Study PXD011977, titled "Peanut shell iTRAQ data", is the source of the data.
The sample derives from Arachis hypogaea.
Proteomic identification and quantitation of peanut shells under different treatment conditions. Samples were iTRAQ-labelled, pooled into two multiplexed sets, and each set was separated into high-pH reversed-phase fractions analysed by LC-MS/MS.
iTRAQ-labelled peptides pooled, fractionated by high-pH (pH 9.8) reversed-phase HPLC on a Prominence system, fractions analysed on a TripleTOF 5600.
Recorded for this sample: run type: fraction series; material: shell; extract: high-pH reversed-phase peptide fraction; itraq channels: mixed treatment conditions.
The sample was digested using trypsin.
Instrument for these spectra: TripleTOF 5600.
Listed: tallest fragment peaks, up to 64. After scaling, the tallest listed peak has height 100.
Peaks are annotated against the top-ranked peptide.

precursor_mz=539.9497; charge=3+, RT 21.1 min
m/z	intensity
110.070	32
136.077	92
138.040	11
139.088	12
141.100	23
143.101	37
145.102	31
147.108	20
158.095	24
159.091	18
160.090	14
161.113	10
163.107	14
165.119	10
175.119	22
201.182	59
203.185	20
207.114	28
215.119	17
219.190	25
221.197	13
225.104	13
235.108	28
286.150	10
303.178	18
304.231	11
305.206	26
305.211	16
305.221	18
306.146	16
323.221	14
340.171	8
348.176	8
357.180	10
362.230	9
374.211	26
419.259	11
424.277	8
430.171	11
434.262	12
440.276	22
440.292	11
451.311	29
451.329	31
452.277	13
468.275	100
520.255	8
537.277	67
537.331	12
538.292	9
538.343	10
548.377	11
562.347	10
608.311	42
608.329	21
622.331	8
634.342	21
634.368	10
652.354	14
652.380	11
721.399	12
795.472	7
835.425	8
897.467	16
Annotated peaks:
175.119: y_1
303.178: y_3
374.211: y_4
537.277: y_5
608.311: y_6
721.399: y_7
468.275: b_1
652.354: b_3
158.095: y_1-NH3
286.150: y_3-NH3
520.255: y_5-NH3
634.342: b_3-H2O
440.276: a_1
537.331: a_2
306.146: internal-AYA
136.077: Imm-Y
305.211: cleaved tag
Candidates:
#1 (+304.21)-YPSMNLAYAAGR | confident
Modified residues: an iTRAQ 8-plex tag on the N-terminus
Formula: C65[13C]7H112N19[15N]O20S
Calculated mass: 1616.8288 Da
Error: -0.9 ppm
Share of listed intensity explained: 40%
Backbone bonds with an ion: 8 of 11
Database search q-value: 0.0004
Order not fixed by the main ion series: P2-S3, M4-N5, A10-G11